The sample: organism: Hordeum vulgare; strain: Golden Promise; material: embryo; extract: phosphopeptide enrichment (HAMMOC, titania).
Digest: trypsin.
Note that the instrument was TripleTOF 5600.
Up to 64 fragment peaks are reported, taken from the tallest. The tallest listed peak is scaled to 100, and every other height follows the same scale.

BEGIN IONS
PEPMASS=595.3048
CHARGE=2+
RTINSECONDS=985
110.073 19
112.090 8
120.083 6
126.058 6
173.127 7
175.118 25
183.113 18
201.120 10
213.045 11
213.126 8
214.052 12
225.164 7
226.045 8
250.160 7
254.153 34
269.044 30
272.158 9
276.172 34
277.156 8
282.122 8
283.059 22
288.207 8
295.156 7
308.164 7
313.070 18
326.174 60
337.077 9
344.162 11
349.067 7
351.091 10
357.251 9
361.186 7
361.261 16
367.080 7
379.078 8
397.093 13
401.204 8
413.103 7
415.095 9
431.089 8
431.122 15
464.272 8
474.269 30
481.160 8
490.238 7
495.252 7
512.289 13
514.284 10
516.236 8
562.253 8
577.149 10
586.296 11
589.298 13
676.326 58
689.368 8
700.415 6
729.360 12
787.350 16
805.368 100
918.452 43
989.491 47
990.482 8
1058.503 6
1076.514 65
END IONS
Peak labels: [(173.127, "a2+"), (175.118, "y1+"), (183.113, "b2-H2O+"), (201.120, "b2+"), (254.153, "b3-H2O+"), (272.158, "b3+"), (295.156, "y5++"), (344.162, "y3-NH3+"), (361.186, "y3+"), (401.204, "internal SALE"), (474.269, "y4+"), (495.252, "y9++"), (514.284, "b5+"), (586.296, "parent-H2O++"), (589.298, "y5+"), (676.326, "y6+"), (787.350, "y7-H2O+"), (805.368, "y7+"), (918.452, "y8+"), (989.491, "y9+"), (1058.503, "y10-H2O+"), (1076.514, "y10+")]
Leading candidate: ISALESDIADR (confidence 99%)
Calculated monoisotopic mass: 1188.5986 Da
Explained intensity: 52%
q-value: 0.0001
Precursor neutral mass: 1188.595 Da